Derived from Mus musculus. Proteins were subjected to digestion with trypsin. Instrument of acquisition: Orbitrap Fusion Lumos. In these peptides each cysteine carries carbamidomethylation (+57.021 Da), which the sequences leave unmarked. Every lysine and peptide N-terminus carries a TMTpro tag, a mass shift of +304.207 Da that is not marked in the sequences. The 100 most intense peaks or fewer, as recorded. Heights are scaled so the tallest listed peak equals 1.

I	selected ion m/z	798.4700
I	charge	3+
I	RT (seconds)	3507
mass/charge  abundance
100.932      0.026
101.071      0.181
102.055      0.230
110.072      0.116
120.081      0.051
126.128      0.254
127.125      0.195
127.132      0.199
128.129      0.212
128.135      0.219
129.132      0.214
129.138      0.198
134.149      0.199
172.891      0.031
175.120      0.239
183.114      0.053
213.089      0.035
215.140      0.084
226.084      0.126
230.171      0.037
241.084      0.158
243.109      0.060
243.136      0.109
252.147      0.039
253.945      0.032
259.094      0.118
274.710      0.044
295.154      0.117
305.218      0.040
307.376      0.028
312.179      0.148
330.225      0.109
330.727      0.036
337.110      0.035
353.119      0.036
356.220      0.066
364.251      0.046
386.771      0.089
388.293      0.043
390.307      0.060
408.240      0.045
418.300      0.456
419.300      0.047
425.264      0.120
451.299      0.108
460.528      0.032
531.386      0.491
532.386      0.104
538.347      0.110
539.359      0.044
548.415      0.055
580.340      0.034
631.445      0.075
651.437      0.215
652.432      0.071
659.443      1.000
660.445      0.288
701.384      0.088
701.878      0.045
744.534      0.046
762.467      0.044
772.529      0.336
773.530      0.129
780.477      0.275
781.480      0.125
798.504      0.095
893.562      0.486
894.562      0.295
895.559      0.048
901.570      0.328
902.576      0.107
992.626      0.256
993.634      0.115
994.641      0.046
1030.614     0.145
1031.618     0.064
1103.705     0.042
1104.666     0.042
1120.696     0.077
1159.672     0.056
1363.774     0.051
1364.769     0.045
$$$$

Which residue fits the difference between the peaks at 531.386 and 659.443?
Gap: 128.057 | Match: glutamine (Q) | Residue mass: 128.059

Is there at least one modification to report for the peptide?
No, none.

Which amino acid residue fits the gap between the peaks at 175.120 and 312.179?
A difference of 137.059 is observed; it matches histidine (H), residue mass 137.059.

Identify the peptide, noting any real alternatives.
LLQLEEENQVLELLIHR (0.90)

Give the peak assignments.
{"659.443": "b3", "531.386": "b2", "893.562": "y7", "418.300": "b1", "772.529": "b4", "901.570": "b5", "894.562": "y7 M+1", "660.445": "b3 M+1", "780.477": "y6", "992.626": "y8", "126.128": "reporter ion", "175.120": "y1", "102.055": "imm E", "128.135": "reporter ion", "651.437": "y5", "129.132": "reporter ion", "128.129": "reporter ion", "134.149": "reporter ion", "127.132": "reporter ion", "129.138": "reporter ion", "127.125": "reporter ion", "101.071": "imm Q", "241.084": "internal EE-H2O", "312.179": "y2", "1030.614": "b6", "773.530": "b4 M+1", "781.480": "y6 M+1", "425.264": "y3", "259.094": "internal EE", "295.154": "y2-NH3", "110.072": "imm H", "993.634": "y8 M+1", "538.347": "y4", "243.136": "internal LE", "902.576": "b5 M+1", "532.386": "b2 M+1", "215.140": "internal LE-CO", "1120.696": "y9", "631.445": "a3", "356.220": "internal LEL", "1031.618": "b6 M+1", "390.307": "a1", "243.109": "internal NQ", "1363.774": "y11", "895.559": "y7 M+2", "419.300": "b1 M+1", "994.641": "y8 M+2", "744.534": "a4", "408.240": "y3-NH3", "1364.769": "y11 M+1", "762.467": "y6-H2O", "305.218": "whole tag"}

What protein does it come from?
Mediator of RNA polymerase II transcription subunit 4 (Med4, Q9CQA5), residues 56 to 72.

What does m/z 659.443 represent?
The peak at m/z 659.443 is assigned to b3, which represents the first 3 residues (LLQ), charge 1+.

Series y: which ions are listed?
y1, y2, y3, y4, y5, y6, y7, y8, y9 and y11.

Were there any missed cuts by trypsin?
Zero missed sites.